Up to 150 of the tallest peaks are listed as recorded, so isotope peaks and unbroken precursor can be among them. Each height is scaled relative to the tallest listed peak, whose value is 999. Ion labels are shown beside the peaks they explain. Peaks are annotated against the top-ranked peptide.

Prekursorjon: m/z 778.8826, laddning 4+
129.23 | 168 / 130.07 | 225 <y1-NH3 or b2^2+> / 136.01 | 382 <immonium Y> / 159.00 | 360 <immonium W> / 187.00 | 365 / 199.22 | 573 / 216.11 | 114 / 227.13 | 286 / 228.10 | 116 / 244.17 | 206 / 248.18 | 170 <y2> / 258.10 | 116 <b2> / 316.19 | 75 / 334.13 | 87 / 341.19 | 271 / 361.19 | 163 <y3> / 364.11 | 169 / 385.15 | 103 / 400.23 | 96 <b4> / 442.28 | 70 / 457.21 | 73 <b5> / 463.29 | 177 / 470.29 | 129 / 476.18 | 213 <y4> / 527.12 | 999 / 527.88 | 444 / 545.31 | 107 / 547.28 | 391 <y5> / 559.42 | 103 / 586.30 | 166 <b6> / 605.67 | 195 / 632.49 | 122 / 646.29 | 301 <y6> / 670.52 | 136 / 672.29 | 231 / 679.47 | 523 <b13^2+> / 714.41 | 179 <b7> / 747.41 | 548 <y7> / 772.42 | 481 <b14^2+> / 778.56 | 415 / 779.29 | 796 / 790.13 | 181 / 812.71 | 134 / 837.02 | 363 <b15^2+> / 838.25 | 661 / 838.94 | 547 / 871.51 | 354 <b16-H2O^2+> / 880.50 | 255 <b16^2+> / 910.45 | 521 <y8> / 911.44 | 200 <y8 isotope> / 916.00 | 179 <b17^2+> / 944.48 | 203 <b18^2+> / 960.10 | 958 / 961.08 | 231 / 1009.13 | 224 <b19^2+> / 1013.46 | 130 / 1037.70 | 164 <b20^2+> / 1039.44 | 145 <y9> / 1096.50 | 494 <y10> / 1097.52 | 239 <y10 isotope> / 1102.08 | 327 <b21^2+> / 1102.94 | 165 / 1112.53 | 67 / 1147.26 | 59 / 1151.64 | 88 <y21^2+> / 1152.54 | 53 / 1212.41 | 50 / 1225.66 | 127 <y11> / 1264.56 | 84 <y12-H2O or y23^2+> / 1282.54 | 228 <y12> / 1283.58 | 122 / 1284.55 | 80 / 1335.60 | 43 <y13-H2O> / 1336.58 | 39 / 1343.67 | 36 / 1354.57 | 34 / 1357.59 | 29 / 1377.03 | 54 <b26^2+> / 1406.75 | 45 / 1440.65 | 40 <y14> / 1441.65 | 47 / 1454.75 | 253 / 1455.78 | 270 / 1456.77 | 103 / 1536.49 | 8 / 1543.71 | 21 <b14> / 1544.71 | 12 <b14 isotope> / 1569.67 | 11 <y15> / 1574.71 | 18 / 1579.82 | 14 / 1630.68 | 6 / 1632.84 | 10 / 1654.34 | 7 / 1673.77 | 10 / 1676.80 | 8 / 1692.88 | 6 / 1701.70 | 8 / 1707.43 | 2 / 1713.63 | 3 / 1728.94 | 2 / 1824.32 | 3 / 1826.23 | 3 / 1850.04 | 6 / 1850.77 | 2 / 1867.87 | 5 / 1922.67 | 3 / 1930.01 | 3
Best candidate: TRAAGEKPENGVFWESAGEGEYTVADITK, 90%
Share of listed intensity explained: 45%; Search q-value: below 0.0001; Residues the ladder does not order: T1-R2, E9-F13, T28-K29

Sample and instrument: enzyme=trypsin. Data were collected with HCD fragmentation on Orbitrap Fusion. The fragment scans are low resolution (about ±0.5 m/z).